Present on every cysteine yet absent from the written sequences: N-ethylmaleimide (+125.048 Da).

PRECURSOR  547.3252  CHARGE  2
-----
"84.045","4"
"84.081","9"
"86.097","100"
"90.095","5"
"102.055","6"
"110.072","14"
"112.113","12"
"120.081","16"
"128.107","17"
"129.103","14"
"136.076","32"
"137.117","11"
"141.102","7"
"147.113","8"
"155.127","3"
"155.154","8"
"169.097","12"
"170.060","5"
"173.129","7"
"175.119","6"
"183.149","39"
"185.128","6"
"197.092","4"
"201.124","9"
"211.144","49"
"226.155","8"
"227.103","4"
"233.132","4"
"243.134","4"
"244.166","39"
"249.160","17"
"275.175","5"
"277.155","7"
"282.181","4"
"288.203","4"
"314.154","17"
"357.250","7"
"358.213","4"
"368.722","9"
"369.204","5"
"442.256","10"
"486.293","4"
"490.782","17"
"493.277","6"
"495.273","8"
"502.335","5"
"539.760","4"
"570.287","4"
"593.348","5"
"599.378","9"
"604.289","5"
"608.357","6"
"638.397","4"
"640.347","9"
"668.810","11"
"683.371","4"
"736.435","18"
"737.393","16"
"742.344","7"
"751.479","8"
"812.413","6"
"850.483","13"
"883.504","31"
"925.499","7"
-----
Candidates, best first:
#1 (+26)-IAFHLELPK | low
Precursor neutral mass: 1092.636 Da
Assignments: Imm-L/I at 86.10, b2 at 211.14, y2 at 244.17, a2 at 183.15, y7 at 883.50, y6 at 736.44, b6 at 737.39, Imm-F at 120.08, Imm-H at 110.07, y1-H2O at 129.10, b7 at 850.48, a1 at 112.11, y7++ at 442.26, Imm-K-NH3 at 84.08, y5 at 599.38, y6++ at 368.72, y1 at 147.11, y2-H2O at 226.16, b4 at 495.27, y3 at 357.25, internal HLEL at 493.28, Imm-E at 102.06, b5 at 608.36, b6++ at 369.20, Imm-E-H2O at 84.05, internal LE at 243.13, y4 at 486.29, b3 at 358.21

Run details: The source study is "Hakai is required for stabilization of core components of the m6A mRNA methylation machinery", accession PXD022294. Species: Drosophila melanogaster. Recorded for this sample: strain: S2R+; material: cells; silac mix: Hakai knockdown (heavy) vs lacZ control knockdown (light), forward. Digestion protease: trypsin. Which instrument and fragmentation? Q Exactive Plus and HCD.